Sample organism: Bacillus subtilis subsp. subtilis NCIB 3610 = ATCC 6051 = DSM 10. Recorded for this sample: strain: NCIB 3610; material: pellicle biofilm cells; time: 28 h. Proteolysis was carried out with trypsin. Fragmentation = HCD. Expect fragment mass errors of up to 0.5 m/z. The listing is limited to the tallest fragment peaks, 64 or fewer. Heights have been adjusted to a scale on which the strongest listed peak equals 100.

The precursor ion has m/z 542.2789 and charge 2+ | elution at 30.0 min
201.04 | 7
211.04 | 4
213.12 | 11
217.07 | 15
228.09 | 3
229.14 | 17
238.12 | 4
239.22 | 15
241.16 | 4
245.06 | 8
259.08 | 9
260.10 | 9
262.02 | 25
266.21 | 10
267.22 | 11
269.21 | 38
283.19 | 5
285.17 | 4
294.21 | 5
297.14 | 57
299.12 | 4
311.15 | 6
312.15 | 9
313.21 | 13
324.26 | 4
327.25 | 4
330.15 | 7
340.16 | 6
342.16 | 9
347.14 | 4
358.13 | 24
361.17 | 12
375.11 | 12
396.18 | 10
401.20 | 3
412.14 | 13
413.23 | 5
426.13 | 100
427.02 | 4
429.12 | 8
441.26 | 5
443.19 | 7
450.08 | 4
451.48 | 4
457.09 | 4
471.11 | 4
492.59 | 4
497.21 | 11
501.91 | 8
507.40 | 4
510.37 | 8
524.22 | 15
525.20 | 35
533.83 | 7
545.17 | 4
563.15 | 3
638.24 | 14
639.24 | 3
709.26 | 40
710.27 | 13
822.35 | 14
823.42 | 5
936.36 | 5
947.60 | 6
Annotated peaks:
245.06,b2-17
260.10,y2
262.02,b2
347.14,a3
358.13,b3-17
361.17,y3
375.11,b3
412.14,y7(2+)
429.12,b4-17
524.22,y4
638.24,y5
639.24,y5 isotope
709.26,y6
710.27,y6 isotope
822.35,y7
823.42,y7 isotope
936.36,y8
Assignment: M[Oxidation]NIANYTLK
ID confidence: 99%
Chemical formula: C47H78N12O15S | Mass error: +0.2 ppm | Share of listed intensity explained: 30% | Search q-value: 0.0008 | Protein: Probable peptide export ATP-binding protein YydI (yydI, Q45593) | Taxon: Bacillus subtilis | Precursor neutral mass: 1082.543 Da